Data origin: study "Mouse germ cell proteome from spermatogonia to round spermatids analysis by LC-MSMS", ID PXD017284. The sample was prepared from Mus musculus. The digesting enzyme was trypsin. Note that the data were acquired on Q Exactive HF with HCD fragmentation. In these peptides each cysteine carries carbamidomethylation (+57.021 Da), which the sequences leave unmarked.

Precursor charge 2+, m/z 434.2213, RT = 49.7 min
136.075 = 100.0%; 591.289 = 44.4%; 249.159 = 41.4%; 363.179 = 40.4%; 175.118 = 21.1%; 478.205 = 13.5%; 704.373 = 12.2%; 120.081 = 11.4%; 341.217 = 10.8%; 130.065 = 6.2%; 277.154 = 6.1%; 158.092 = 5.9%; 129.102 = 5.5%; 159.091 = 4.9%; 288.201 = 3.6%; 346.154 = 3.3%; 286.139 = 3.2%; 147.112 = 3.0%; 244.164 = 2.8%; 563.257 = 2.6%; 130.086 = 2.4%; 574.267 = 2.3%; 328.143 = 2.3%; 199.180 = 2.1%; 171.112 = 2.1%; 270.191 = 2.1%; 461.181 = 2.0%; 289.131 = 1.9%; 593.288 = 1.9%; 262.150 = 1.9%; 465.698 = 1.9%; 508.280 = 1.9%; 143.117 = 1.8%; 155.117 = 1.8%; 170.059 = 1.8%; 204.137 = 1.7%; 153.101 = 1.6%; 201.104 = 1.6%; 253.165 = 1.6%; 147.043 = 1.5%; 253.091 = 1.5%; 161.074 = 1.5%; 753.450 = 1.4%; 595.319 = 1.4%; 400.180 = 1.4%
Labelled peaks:
y1+ +R: 175.12
y3+ +GM: 363.18
y4+ +D: 478.21
y5+ +L: 591.29
y6+ +L: 704.37
b2+ +YL: 277.15
y1-NH3+: 158.09
y2-NH3+: 289.13
y3-NH3+: 346.15
y4-NH3+: 461.18
y5-NH3+: 574.27
a2+: 249.16
internal-LDG: 286.14
imm Y: 136.08
Match: YLLDGMR
How sure: 99%
Other candidates: none
Mods: none; Calculated monoisotopic mass: 866.4320 Da; Bonds covered: 5 of 6; Source protein: Ubiquitin carboxyl-terminal hydrolase 16 (Usp16, Q99LG0); Location: 305-311; Taxon: Mus musculus; Order not fixed by the main ion series: G5-M6